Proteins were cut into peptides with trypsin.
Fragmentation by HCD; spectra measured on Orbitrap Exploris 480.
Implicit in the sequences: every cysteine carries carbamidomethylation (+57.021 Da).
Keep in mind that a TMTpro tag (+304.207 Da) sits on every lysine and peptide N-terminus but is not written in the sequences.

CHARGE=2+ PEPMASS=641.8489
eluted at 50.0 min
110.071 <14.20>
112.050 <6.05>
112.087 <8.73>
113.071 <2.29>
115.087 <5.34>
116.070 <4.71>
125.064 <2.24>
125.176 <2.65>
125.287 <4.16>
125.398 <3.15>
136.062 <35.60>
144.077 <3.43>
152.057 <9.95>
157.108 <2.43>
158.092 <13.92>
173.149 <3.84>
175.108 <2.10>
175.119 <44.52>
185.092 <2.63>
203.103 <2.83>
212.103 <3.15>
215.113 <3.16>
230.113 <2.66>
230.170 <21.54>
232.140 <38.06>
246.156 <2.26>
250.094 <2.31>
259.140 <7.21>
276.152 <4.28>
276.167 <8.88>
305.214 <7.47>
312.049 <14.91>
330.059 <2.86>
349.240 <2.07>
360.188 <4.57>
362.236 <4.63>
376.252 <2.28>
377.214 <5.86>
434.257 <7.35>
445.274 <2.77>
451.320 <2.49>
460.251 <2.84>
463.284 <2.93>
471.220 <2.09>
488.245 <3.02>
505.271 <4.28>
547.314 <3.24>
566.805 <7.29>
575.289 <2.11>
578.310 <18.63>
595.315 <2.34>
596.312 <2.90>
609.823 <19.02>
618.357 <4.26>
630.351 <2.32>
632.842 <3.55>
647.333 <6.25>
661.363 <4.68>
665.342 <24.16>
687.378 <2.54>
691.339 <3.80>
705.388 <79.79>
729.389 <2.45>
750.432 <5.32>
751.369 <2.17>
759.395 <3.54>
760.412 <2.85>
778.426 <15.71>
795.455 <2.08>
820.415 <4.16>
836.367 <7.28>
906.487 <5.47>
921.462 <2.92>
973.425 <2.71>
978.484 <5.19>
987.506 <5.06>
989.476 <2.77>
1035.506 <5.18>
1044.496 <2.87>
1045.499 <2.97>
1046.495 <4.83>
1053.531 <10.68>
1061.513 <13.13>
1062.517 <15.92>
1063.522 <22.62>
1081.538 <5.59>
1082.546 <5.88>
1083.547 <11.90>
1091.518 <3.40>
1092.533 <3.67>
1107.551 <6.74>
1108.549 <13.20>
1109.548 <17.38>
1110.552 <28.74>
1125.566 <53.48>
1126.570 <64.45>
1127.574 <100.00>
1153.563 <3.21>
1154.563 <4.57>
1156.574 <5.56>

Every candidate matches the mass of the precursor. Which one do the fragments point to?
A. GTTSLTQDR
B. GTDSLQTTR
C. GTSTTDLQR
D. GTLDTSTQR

B, which is GTDSLQTTR. The counts of b and y ions that match are 6 for A, 14 for B, 5 for C and 5 for D.

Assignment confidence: secure, 99%
Fragment matches: [(112.087, "imm(R-NH3)"), (157.108, "y1-H2O"), (158.092, "y1-NH3"), (175.119, "y1"), (259.140, "y2-NH3"), (276.167, "y2"), (305.214, "whole tag"), (360.188, "y3-NH3"), (362.236, "b1"), (377.214, "y3"), (445.274, "b2-H2O"), (463.284, "b2"), (488.245, "y4-NH3"), (505.271, "y4"), (578.310, "b3"), (618.357, "y5"), (632.842, "prec-H2O²⁺"), (647.333, "b4-H2O"), (665.342, "b4"), (687.378, "y6-H2O"), (705.388, "y6"), (750.432, "a5"), (760.412, "b5-H2O"), (778.426, "b5"), (820.415, "y7"), (906.487, "b6"), (921.462, "y8")]